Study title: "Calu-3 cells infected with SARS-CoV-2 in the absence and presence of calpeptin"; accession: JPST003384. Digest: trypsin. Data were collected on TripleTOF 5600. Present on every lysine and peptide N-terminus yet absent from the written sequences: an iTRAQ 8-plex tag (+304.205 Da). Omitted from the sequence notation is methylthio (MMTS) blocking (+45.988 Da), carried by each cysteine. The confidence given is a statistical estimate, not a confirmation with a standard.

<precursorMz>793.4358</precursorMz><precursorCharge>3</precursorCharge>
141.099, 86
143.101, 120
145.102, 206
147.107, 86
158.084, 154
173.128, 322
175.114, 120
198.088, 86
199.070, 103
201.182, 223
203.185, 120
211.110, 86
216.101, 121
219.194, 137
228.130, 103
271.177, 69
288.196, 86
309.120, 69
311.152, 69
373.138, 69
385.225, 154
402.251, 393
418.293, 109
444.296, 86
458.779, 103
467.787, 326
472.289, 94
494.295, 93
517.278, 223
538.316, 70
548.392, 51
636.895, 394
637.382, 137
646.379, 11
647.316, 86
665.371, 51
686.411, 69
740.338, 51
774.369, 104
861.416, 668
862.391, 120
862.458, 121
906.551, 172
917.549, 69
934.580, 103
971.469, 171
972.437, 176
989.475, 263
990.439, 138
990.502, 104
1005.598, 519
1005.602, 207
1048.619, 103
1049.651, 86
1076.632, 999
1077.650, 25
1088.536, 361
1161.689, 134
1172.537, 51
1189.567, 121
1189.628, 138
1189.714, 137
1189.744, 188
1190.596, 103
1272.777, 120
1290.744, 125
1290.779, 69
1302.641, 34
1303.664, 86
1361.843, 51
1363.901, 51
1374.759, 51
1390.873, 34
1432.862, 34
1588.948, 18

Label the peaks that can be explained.
y3+ 402.251, y4+ 517.278, y6+ 774.369, y7+ 861.416, y8+ 989.475, y9+ 1088.536, y10+ 1189.567, y11+ 1302.641, b6+ 934.580, b6++ 467.787, b7+ 1005.598, b8+ 1076.632, b9+ 1189.714, b10+ 1290.779, y2-NH3+ 271.177, y3-NH3+ 385.225, y8-H2O+ 971.469, y8-NH3+ 972.437, y10-NH3+ 1172.537, b6-NH3+ 917.549, b6-H2O++ 458.779, b7-H2O++ 494.295, b10-H2O+ 1272.777, b10-H2O++ 636.895, b10-NH3++ 637.382, b11-H2O++ 686.411, int(QS-H2O) 198.088, int(QS) 216.101, int(QED) 373.138

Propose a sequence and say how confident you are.
RTLTGTAALTVQSQEDNLR [very strong, 99%]

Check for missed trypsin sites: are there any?
Missed after R1; count 1.